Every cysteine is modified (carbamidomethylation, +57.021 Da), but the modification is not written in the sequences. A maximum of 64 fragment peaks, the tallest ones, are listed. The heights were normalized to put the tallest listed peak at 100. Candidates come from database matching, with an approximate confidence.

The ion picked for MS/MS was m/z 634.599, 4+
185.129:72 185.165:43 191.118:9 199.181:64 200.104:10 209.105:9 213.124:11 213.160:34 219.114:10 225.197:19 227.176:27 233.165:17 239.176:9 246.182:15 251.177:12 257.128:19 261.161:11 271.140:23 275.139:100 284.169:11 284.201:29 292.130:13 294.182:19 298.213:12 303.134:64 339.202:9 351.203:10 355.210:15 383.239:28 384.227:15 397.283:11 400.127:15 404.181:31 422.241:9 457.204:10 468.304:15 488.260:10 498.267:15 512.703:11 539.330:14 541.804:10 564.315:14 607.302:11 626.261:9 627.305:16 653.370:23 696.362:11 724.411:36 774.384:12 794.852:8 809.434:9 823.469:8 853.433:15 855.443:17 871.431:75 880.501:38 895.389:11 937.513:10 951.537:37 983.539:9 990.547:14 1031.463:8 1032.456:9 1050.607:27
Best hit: (+26.02)-EFTPPVQAAYQKVVAGVANALAHK (prob. 40%)
Observed mass: 2534.367 Da
Fragment matches: 284.169 y2 +HK; 355.210 y3 +A; 539.330 y5 +AL; 653.370 y6 +N; 724.411 y7 +A; 880.501 y9 +GV; 951.537 y10 +A; 1050.607 y11 +V; 303.134 b2 +(+26.02)-EF; 404.181 b3 +T; 275.139 a2; 271.140 internal QAA; 294.182 internal PPV; 422.241 internal PPVQ; 564.315 internal PPVQAA

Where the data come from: The sample was obtained from Homo sapiens. The sample: material: wound fluid; clinical group: fingertip amputation wound; treatment: silicone finger cap. Digestion enzyme: trypsin. MS/MS acquired on Q Exactive HF.